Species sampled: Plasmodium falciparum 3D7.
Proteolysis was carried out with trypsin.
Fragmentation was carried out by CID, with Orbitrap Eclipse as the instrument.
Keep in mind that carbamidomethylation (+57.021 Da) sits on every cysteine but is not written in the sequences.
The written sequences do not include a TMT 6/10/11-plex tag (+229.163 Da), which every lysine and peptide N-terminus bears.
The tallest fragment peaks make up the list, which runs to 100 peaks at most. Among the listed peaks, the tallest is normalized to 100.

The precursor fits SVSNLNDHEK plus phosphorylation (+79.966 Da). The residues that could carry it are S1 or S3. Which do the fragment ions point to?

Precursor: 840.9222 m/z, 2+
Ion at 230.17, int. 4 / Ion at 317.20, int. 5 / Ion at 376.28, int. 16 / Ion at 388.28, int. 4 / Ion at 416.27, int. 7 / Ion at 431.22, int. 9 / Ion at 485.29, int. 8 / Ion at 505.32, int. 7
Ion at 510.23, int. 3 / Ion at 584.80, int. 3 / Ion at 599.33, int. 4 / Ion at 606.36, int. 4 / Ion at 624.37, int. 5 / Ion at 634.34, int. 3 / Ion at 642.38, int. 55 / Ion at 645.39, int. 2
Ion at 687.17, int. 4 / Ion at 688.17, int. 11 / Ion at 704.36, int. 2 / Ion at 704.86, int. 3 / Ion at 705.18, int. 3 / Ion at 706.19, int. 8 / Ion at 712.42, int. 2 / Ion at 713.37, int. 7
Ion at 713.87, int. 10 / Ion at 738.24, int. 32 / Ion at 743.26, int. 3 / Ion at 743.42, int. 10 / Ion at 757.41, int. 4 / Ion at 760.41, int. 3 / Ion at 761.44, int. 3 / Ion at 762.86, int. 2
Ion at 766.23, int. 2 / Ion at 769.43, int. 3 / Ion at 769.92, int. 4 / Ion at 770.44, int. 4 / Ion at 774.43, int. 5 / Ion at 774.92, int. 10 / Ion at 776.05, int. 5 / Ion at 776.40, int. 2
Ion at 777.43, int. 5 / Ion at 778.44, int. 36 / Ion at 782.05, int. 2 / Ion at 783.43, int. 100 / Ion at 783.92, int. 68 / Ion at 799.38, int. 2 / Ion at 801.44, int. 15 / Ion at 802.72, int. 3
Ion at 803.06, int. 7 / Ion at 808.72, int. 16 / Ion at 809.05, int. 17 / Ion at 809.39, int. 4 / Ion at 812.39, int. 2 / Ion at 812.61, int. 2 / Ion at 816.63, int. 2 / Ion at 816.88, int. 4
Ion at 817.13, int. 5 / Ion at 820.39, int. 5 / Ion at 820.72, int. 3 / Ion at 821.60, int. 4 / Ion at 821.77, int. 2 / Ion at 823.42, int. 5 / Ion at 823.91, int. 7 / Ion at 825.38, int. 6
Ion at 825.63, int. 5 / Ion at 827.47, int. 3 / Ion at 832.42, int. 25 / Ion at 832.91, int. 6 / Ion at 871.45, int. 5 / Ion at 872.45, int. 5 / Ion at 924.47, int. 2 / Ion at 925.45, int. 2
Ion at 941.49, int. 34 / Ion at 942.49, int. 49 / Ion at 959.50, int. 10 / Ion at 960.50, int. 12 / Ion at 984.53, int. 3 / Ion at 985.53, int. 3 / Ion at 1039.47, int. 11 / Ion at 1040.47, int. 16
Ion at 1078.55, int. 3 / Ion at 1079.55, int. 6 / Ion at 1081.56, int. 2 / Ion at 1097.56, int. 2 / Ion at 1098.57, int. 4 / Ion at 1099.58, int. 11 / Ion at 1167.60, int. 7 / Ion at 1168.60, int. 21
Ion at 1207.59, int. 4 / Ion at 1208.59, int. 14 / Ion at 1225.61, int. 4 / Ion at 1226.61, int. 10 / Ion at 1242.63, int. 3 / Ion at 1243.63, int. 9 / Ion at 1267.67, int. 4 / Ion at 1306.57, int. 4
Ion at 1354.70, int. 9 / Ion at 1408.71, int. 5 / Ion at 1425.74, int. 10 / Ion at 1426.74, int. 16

Take b1 at 317.20 and b2 at 416.27: this evidence fits S3 and not S1. Modification site S3, peptide SVS(ph)NLNDHEK.

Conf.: 99%
Annotation: 230.17 is intact tag, 317.20 is b1, 376.28 is y1, 388.28 is a2, 416.27 is b2, 485.29 is b3-H3PO4, 505.32 is y2, 599.33 is b4-H3PO4, 624.37 is y3-H2O, 642.38 is y3, 712.42 is b5-H3PO4, 757.41 is y4, 871.45 is y5, 941.49 is b7-H3PO4, 984.53 is y6, 1039.47 is b7, 1078.55 is b8-H3PO4, 1098.57 is y7, 1167.60 is y8-H3PO4, 1207.59 is b9-H3PO4